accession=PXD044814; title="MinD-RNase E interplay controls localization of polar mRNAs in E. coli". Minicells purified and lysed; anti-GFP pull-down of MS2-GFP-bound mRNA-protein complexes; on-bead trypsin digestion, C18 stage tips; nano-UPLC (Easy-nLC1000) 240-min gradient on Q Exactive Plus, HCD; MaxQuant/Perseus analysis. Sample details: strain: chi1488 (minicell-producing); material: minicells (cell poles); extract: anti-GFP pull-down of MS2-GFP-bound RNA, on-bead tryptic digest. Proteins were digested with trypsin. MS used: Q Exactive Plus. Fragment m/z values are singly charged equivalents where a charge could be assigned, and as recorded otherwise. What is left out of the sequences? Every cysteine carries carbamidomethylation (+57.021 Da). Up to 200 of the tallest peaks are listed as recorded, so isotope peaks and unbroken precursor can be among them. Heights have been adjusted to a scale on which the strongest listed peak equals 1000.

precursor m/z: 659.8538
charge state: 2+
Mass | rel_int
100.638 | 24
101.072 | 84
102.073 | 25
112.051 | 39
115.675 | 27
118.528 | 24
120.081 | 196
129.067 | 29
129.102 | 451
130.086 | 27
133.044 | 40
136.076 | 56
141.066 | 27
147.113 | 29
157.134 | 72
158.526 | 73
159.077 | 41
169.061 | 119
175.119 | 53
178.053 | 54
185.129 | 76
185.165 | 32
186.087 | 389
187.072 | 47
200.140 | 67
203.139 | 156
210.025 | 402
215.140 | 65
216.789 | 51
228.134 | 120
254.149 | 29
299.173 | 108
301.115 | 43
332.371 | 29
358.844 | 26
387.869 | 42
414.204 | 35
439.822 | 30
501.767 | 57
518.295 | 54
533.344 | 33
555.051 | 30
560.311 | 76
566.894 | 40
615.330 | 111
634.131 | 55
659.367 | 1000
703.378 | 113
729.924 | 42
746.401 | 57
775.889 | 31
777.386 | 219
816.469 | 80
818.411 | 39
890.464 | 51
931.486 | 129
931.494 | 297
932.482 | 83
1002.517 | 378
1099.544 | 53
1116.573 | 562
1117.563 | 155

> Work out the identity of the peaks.
1116.573: b10
186.087: b2
1002.517: b9
120.081: imm F
203.139: y2
931.486: b8
228.134: internal NL
169.061: b2-NH3
703.378: b6
615.330: b11++
299.173: b3
101.072: imm Q
932.482: b8 13C
816.469: b7
185.129: y2-H2O
200.140: internal NL-CO
501.767: b9++
518.295: internal LKEF
1099.544: b10-NH3
187.072: internal DA
301.115: internal DAN
159.077: internal DA-CO

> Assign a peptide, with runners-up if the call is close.
GQLKEFLDANLA - 99%

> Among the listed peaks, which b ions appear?
b2, b3, b6, b7, b8, b9, b10 and b11.

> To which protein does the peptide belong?
Thioredoxin 1 (trxA, P0AA27), residues 98 to 109.

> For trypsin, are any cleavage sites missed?
1 missed, following K4.

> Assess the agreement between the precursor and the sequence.
Using the theoretical m/z of 659.8537, one obtains an error of +0.1 ppm.